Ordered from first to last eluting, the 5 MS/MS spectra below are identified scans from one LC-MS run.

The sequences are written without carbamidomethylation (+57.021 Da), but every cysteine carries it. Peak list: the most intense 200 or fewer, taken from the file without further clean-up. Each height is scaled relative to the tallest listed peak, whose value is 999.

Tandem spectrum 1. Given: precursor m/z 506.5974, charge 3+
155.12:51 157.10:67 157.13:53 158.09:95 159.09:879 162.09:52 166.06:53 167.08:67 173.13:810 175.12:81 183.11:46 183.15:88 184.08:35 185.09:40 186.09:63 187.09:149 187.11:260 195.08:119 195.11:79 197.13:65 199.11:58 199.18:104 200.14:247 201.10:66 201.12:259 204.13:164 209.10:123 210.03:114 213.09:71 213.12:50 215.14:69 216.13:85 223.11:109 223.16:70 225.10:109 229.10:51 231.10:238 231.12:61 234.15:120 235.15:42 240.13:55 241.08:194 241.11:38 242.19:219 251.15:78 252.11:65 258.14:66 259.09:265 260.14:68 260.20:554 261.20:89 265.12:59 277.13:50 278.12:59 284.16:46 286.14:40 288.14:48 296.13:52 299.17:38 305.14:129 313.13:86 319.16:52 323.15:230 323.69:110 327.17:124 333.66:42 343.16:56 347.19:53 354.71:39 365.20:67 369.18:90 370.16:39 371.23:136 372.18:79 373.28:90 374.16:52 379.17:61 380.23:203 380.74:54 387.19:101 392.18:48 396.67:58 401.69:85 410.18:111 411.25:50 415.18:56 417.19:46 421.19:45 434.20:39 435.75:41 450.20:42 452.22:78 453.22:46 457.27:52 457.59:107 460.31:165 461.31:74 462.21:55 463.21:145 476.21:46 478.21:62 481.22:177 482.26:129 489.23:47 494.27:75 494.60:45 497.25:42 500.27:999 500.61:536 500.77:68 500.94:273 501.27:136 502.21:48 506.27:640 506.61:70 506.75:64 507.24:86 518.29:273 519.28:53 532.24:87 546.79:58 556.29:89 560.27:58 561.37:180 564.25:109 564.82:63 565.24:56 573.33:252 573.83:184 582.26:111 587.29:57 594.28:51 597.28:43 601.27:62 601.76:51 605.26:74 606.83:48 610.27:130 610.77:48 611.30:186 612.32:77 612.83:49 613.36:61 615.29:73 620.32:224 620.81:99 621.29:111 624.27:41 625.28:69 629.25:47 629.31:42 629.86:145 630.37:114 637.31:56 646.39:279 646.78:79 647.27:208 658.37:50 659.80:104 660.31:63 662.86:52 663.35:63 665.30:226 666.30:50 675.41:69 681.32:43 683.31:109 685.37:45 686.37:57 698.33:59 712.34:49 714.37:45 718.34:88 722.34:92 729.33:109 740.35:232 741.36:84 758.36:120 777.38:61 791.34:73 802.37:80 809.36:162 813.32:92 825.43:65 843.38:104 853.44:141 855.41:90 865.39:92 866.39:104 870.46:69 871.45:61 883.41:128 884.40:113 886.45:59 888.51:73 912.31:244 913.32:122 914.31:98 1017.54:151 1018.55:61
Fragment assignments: y2 (260.20); a2 (200.14); y2-18 (242.19); y5 (561.37); y4 (460.31); b10-18(2+) (564.25); b6 (729.33); b7 (843.38); y3 (373.28); y2 isotope (261.20); b4 (452.22); y4 isotope (461.31); b5 (615.29); y6 (675.41); b3 (365.20); y8-17 (886.45); y11-17(2+) (637.31); b3-18 (347.19); y6-17 (658.37); b5-18 (597.28)
Leading candidate: NIHSYNNNTSLLK (very likely, 90%)
Molecular formula: C65H104N20O22
Explained intensity: 11%
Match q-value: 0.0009
Order taken from the database: N1-H3, L12-K13

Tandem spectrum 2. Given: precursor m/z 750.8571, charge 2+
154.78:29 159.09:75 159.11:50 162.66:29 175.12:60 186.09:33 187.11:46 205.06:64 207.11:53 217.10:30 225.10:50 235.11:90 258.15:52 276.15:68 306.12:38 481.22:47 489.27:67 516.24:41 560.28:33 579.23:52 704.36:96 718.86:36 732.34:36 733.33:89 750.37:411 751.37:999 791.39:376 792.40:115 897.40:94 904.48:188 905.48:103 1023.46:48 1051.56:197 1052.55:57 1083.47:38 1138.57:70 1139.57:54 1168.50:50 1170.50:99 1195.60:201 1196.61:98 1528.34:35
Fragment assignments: y7 (791.39); y11 (1195.60); y9 (1051.56); y8 (904.48); y7 isotope (792.40); y8 isotope (905.48); y11 isotope (1196.61); y6 (704.36); int(SF) (235.11); y10 (1138.57); y2 (276.15); y4 (489.27); int(M[Oxidation]G) (205.06); y9 isotope (1052.55); y10 isotope (1139.57); int(SF-28) (207.11); b6-18 (579.23); y2-18 (258.15); b3 (306.12); parent-64(2+) (718.86); int(SF-18) (217.10)
Leading candidate: ASM[Oxidation]GSFISSQNVEK (near certain, 99%)
Molecular formula: C62H101N17O24S
Explained intensity: 47%
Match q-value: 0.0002
Order taken from the database: A1-M3, S9-Q10, N11-V12, E13-K14

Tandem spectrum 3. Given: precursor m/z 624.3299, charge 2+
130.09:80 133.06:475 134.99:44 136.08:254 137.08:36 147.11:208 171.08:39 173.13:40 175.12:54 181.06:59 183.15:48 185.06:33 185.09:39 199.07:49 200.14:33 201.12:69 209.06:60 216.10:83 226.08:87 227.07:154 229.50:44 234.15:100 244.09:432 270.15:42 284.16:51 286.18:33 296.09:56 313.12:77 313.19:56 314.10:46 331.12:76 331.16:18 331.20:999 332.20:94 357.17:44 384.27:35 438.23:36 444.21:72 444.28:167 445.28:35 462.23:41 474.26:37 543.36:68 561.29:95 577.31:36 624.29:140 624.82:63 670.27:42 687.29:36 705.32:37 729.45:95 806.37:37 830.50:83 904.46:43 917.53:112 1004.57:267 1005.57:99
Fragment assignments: y3 (331.20); b2 (244.09); y10 (1004.57); y1 (147.11); y4 (444.28); b2-17 (227.07); y9 (917.53); y2 (234.15); y10 isotope (1005.57); y7 (729.45); y3 isotope (332.20); b2-18 (226.08); a2 (216.10); y8 (830.50); y1-17 (130.09); b3-18 (313.12); b3 (331.12); y5 (543.36); y3-18 (313.19); b3-17 (314.10); int(PS) (185.09); int(SVV) (286.18)
Leading candidate: DQSSTSVVIPSK (near certain, 99%)
Molecular formula: C52H90N14O21
Explained intensity: 60%
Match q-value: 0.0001
Order taken from the database: D1-Q2, S6-V7

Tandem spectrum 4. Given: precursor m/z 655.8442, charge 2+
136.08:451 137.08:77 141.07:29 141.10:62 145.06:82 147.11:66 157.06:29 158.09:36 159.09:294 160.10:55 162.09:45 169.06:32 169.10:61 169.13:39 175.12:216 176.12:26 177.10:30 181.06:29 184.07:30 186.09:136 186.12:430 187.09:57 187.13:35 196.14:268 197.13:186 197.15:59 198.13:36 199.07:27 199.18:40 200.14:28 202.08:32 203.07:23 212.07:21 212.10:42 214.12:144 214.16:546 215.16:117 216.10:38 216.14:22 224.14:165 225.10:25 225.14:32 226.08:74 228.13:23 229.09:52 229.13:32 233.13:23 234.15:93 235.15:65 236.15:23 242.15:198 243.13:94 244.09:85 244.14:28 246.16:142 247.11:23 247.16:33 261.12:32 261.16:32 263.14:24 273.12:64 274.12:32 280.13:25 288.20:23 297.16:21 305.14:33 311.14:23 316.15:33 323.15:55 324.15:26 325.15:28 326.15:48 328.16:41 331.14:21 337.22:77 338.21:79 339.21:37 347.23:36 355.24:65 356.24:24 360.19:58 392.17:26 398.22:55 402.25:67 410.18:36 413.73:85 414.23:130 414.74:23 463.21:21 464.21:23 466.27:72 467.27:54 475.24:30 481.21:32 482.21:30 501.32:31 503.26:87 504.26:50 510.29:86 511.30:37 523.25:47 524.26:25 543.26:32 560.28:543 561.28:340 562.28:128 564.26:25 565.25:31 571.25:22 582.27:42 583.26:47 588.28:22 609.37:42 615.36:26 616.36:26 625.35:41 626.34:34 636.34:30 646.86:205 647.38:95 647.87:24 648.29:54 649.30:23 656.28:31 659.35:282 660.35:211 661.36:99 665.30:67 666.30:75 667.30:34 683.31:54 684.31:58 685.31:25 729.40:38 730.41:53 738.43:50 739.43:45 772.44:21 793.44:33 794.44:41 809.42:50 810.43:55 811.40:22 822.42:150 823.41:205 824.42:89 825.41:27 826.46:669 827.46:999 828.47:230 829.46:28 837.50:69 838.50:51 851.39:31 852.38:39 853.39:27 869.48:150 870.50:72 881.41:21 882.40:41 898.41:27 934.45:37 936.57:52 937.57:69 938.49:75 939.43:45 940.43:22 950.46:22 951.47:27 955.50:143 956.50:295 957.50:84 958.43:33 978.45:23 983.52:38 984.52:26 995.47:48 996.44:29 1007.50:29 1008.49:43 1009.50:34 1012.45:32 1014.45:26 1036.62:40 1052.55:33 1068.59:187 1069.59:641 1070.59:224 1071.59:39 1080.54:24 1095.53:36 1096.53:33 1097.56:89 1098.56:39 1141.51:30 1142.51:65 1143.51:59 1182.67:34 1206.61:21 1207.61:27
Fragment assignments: imm(Y) (136.08); a2 (186.12); y7 (869.48); b2 (214.12); y2 (234.15); y9 (1097.56); y4 (510.29); imm(Y) isotope (137.08); y1 (147.11); b6-18 (684.31); y5 (609.37); b3 (328.16); y9 isotope (1098.56); y8 (983.52); y4 isotope (511.30); y3 (347.23); a2 isotope (187.13); y8 isotope (984.52); y9-17 (1080.54); b3-17 (311.14); y2-18 (216.14); y6 (772.44)
Leading candidate: NVNNPYVYISK (very likely, 90%)
Molecular formula: C60H91N15O18
Explained intensity: 13%
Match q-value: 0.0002
Order taken from the database: N1-V2
Likely co-fragmented peptide: NAHSATTWSGQYVGGAEAR/3 at m/z 654.98, with y1 (175.12); b2 (186.09); y2 (246.16); b3 (323.15); b4 (410.18); b5 (481.21); y5 (503.26); y6 (560.28); b6 (582.27); y7 (659.35); b7 (683.31); y8 (822.42); y10 (1007.50); b11 (1141.51)

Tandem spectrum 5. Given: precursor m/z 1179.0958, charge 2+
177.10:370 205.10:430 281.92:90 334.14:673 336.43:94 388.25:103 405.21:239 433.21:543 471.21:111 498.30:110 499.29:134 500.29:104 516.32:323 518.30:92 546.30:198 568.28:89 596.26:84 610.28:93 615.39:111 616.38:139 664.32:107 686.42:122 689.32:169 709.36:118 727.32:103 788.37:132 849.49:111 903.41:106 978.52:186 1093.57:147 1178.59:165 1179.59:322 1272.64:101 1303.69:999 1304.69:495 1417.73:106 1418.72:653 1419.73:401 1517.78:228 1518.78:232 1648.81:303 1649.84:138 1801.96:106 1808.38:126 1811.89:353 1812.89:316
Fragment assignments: y11 (1303.69); b3 (334.14); y12 (1418.72); b4 (433.21); y11 isotope (1304.69); b2 (205.10); y12 isotope (1419.73); a2 (177.10); y15 (1811.89); y4 (516.32); y15 isotope (1812.89); y14 (1648.81); a4 (405.21); y13 isotope (1518.78); y13 (1517.78); b5 (546.30); y8 (978.52); int(PIDEYA) (689.32); y9 (1093.57); y4-17 (499.29); y6 (686.42); b6 (709.36); y5 (615.39); y7 (849.49); y4-18 (498.30); y3 (388.25); a5 (518.30)
Leading candidate: GFEVIYMVDPIDEYAVQQLK (near certain, 99%)
Molecular formula: C109H165N23O33S
Explained intensity: 78%
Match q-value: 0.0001
Order taken from the database: G1-F2, P10-I11, Q18-K20

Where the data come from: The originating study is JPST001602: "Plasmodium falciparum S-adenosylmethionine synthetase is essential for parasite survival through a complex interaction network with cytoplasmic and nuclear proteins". Biotin labelling (50 µM); streptavidin bead enrichment; SP3 tryptic digestion; nanoLC on HSS-T3 C18 with a 40-min gradient; Orbitrap Exploris 480 positive-mode DDA Top10; label-free quantification in MaxQuant; three technical replicates. Experimental condition: organism: Plasmodium falciparum; strain: NF54; extract: streptavidin pull-down of biotinylated proteins; method: nanoLC-MS/MS Orbitrap Exploris 480 DDA positive mode. Proteolysis was carried out with trypsin. MS2 fragmentation method: HCD.